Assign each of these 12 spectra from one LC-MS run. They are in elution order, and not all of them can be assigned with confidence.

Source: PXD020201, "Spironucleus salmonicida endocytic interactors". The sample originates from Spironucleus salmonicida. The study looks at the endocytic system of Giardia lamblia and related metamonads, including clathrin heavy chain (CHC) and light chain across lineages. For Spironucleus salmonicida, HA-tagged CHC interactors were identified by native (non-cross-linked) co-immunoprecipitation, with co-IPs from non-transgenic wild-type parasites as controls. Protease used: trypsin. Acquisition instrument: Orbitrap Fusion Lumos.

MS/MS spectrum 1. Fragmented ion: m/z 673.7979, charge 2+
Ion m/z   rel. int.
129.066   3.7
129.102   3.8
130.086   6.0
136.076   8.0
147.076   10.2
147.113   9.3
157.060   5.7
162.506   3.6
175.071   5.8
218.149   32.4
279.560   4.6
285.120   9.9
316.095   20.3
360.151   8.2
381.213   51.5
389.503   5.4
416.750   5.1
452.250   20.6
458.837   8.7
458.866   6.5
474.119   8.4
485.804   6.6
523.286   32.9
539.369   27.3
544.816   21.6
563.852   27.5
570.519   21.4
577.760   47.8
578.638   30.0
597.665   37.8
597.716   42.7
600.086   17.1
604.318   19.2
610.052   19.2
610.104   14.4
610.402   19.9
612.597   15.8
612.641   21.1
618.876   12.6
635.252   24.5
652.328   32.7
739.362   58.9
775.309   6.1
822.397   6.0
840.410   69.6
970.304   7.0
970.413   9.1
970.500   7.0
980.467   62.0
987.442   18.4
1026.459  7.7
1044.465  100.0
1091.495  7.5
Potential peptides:
#1 SSQGM[Oxidation]TSEAAYAK	99%
Mass error: -0.6 ppm
Peaks accounted for: y1-H2O (129.102), y1-NH3 (130.086), imm. Y (136.076), a2 (147.076), y1 (147.113), b2-H2O (157.060), b2 (175.071), y2 (218.149), b3-H2O (285.120), b4 (360.151), y3 (381.213), y4 (452.250), y5 (523.286), y11-H2O++ (577.760), y6 (652.328), y7 (739.362), y8-H2O (822.397), y8 (840.410), y9-NH3 (970.413), y10-CH4SO (980.467), y9 (987.442), y10-H2O (1026.459), y10 (1044.465)

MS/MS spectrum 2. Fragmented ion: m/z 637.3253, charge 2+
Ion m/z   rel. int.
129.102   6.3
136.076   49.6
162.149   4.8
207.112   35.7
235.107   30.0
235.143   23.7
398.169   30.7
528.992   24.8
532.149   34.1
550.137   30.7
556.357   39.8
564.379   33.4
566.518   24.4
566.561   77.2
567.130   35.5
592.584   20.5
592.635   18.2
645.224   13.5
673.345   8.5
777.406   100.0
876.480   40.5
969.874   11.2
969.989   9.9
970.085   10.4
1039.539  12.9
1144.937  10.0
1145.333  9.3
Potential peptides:
#1 YAYVSGSDKVGK	90%
Mass error: +0.8 ppm
Protein: Ribosomal protein L17 (SS50377_12843, V6M1P8)
Protein's organism: Spironucleus salmonicida
Peaks accounted for: y1-H2O (129.102), imm. Y (136.076), a2 (207.112), b2 (235.107), b3 (398.169), y7-NH3 (673.345), y8 (777.406), y9 (876.480), y10 (1039.539)

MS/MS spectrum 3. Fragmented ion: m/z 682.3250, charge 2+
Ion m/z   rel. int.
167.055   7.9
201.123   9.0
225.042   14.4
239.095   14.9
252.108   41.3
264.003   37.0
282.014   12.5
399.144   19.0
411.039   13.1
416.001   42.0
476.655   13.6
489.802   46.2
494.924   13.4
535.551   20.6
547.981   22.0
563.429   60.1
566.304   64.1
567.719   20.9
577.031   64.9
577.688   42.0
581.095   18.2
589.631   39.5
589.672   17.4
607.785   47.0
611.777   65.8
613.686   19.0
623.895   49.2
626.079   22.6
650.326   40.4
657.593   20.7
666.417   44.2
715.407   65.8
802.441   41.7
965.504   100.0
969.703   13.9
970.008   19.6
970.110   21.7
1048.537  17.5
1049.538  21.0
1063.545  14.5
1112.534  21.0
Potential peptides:
#1 GGHM[Oxidation]YSPLTTQR	90%
Mass error: +0.3 ppm
Protein: Large ribosomal subunit protein uL4 (SS50377_18866, V6LLG6)
Protein's organism: Spironucleus salmonicida
Peaks accounted for: b3 (252.108), b4 (399.144), precursor-CH4SO++ (650.326), y6 (715.407), y7 (802.441), y8 (965.504), y9-CH4SO (1048.537), y9-CH4SO 13C (1049.538), y9 (1112.534)

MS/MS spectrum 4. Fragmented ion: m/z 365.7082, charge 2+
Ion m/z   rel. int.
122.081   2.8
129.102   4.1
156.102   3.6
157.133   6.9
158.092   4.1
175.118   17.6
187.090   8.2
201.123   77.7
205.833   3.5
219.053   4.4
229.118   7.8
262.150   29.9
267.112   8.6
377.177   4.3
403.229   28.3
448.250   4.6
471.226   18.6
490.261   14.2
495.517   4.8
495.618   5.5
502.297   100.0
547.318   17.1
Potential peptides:
#1 DLQGGLK	50%
#2 anything else	50%
Peaks accounted for: y1-H2O (129.102), a2 (201.123), b2 (229.118), b5 (471.226), y5 (502.297)

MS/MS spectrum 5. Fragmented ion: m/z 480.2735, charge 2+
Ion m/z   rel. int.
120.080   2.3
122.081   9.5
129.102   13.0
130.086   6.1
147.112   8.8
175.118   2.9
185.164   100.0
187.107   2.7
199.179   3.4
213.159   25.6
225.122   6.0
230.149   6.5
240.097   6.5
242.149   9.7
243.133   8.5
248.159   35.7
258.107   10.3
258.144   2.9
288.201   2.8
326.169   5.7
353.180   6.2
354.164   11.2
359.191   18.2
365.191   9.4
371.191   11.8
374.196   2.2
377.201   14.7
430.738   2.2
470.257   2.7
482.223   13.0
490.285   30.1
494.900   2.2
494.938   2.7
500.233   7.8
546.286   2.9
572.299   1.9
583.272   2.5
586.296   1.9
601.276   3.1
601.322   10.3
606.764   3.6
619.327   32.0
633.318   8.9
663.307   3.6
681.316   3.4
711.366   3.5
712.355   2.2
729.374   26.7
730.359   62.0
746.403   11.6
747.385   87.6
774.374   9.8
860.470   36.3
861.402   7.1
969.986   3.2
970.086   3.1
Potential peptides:
#1 VLQELETK	99%
Mass error: -1.1 ppm
Protein: Flagellar C1a complex subunit C1a-32 (SS50377_13035, V6LRJ0)
Protein's organism: Spironucleus salmonicida
Peaks accounted for: y1-H2O (129.102), y1-NH3 (130.086), y1 (147.112), a2 (185.164), b2 (213.159), internal EL-H2O (225.122), y2-H2O (230.149), internal QE-H2O (240.097), internal LQ (242.149), internal EL (243.133), y2 (248.159), internal QE (258.107), internal LQE-H2O (353.180), y3-H2O (359.191), y6-H2O++ (365.191), internal LQE (371.191), y6++ (374.196), y3 (377.201), y7++ (430.738), b4 (470.257), y4 (490.285), internal QELE (500.233), y5-H2O (601.322), y5 (619.327), y6-H2O (729.374), y6-NH3 (730.359), y6 (747.385), y7 (860.470)

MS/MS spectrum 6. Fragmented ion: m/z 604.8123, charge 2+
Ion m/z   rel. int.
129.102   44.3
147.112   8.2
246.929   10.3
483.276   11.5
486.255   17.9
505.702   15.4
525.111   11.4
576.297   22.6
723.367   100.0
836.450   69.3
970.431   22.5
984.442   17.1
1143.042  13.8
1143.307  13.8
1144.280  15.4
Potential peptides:
#1 DEKIFSEAAAK	90%
Mass error: +1.3 ppm
Protein: Elongation factor 1-gamma (SS50377_14411, V6LQ48)
Protein's organism: Spironucleus salmonicida
Peaks accounted for: y1-H2O (129.102), y1 (147.112), b4 (486.255), y6 (576.297), y7 (723.367), y8 (836.450)

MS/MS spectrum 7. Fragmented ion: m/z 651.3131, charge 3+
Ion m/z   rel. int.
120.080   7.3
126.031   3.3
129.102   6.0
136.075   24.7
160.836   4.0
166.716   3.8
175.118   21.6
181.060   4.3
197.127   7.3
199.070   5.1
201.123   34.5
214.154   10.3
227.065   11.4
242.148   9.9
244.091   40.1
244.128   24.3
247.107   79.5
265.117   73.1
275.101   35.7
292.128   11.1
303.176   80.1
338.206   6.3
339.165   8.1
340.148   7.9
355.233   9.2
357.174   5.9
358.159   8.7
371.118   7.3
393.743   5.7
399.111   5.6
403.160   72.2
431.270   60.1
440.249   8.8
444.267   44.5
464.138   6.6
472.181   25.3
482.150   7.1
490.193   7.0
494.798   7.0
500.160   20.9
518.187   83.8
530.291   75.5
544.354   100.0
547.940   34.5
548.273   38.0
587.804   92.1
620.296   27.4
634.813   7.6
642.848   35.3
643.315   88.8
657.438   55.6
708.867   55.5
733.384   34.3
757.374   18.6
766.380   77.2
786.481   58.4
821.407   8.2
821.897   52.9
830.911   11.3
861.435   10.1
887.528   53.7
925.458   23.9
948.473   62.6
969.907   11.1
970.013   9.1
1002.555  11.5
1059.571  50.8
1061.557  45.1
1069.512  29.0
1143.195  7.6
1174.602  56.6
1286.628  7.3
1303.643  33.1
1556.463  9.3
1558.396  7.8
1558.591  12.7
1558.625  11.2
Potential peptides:
#1 EYQDIEDGDTEILKGAR	99%
Mass error: +0.2 ppm
Protein: V-type proton ATPase subunit C (SS50377_19175, V6LCQ3)
Protein's organism: Spironucleus salmonicida
Peaks accounted for: imm. Y (136.075), y1 (175.118), internal QD (244.091), a2 (265.117), b2-H2O (275.101), internal YQ (292.128), y3 (303.176), internal DIE-H2O (340.148), internal QDI (357.174), internal DIE (358.159), y7++ (393.743), b3-H2O (403.160), y4 (431.270), y8++ (444.267), b4-H2O (518.187), y10++ (530.291), y5 (544.354), y11++ (587.804), y12-H2O++ (643.315), y6 (657.438), y13++ (708.867), y14-H2O++ (757.374), y14++ (766.380), y7 (786.481), y15-H2O++ (821.407), y15-NH3++ (821.897), y8 (887.528), y9 (1002.555), y10 (1059.571), y11 (1174.602), y12-NH3 (1286.628), y12 (1303.643)
Probable second peptide in the scan: QLISQLTQSER (2+, m/z 651.85): b2 (242.148), b3 (355.233), y5 (620.296), y6 (733.384), y7 (861.435), y8 (948.473), y9 (1061.557)

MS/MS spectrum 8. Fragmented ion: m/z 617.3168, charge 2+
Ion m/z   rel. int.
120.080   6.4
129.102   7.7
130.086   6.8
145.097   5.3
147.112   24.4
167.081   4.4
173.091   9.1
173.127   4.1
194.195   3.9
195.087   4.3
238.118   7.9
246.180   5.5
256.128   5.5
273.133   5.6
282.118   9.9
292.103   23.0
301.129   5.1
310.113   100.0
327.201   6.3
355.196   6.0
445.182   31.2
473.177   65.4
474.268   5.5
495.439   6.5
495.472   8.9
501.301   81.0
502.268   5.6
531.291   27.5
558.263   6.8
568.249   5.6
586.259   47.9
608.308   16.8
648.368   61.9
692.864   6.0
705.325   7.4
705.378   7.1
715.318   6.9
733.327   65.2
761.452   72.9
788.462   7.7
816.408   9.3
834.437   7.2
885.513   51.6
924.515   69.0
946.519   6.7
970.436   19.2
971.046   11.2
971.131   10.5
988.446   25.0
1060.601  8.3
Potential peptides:
#1 DGHYIFPSAVK	99%
Mass error: +0.1 ppm
Protein: Xaa-Pro dipeptidase (SS50377_16255, V6LHC9)
Protein's organism: Spironucleus salmonicida
Peaks accounted for: imm. F (120.080), y1-H2O (129.102), y1-NH3 (130.086), y1 (147.112), internal GH (195.087), internal PSA-H2O (238.118), y2 (246.180), internal PSA (256.128), internal HY-CO (273.133), a3 (282.118), b3-H2O (292.103), internal HY (301.129), b3 (310.113), internal PSAV (355.196), a4 (445.182), b4 (473.177), y5 (501.301), y9++ (531.291), a5 (558.263), b5-H2O (568.249), b5 (586.259), precursor-H2O++ (608.308), y6 (648.368), b6-H2O (715.318), b6 (733.327), y7 (761.452), y8 (924.515), b9-H2O (970.436), b9 (988.446)

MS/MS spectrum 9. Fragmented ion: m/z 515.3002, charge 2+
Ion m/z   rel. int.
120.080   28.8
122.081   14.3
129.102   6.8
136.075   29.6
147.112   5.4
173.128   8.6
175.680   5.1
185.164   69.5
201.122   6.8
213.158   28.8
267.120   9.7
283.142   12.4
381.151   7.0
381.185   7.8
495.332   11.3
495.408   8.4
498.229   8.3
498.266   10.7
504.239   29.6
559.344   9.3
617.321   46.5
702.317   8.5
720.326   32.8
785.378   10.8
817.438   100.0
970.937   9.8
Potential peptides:
#1 VISILGNGEK	90%
Mass error: -0.7 ppm
Protein: Dynein assembly factor 3 C-terminal domain-containing protein (SS50377_17584, V6LE85)
Protein's organism: Spironucleus salmonicida
Peaks accounted for: y1-H2O (129.102), y1 (147.112), internal IS-CO (173.128), a2 (185.164), internal IS (201.122), b2 (213.158), y5 (504.239), y6 (617.321), y8 (817.438)

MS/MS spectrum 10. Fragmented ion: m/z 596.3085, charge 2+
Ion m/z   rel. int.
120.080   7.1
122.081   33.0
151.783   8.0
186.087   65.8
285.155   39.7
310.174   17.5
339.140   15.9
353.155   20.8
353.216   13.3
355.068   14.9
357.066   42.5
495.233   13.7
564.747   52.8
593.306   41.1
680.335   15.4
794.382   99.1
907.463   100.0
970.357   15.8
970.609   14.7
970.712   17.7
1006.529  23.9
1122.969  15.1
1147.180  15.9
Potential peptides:
#1 ANVINSPWYK	99%
Mass error: -5.0 ppm
Peaks accounted for: b2 (186.087), b3 (285.155), y2 (310.174), y4 (593.306), y5 (680.335), y6 (794.382), y7 (907.463), y8 (1006.529)

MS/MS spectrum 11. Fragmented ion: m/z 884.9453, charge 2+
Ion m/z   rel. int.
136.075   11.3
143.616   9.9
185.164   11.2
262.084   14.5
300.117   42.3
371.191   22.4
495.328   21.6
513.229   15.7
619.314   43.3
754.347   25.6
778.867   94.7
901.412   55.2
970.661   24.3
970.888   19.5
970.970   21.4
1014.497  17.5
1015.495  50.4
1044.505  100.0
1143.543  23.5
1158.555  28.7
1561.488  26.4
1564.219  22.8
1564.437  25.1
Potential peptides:
#1 VIPSDVNPDVNPFGNGK	90%
Mass error: -1.8 ppm
Protein: Uncharacterized protein (SS50377_14331, V6LMA0)
Protein's organism: Spironucleus salmonicida
Peaks accounted for: a2 (185.164), internal PSD (300.117), internal PSDVN (513.229), y6 (619.314), y15++ (778.867), y10 (1044.505), y11 (1158.555)
Probable second peptide in the scan: SLYNM[Oxidation]ELFYNNTSR (2+, m/z 884.40): y6 (754.347), y7 (901.412), y8 (1014.497), y9 (1143.543)

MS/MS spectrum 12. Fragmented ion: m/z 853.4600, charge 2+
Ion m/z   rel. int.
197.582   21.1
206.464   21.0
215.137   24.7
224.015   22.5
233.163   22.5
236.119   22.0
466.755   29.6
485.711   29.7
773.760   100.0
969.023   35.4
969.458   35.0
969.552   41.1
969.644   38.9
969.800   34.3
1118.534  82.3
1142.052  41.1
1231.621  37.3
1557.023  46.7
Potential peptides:
#1 TILFLNTSNSPTIER	60%
#2 anything else	40%
Peaks accounted for: b2 (215.137), y10 (1118.534), y11 (1231.621)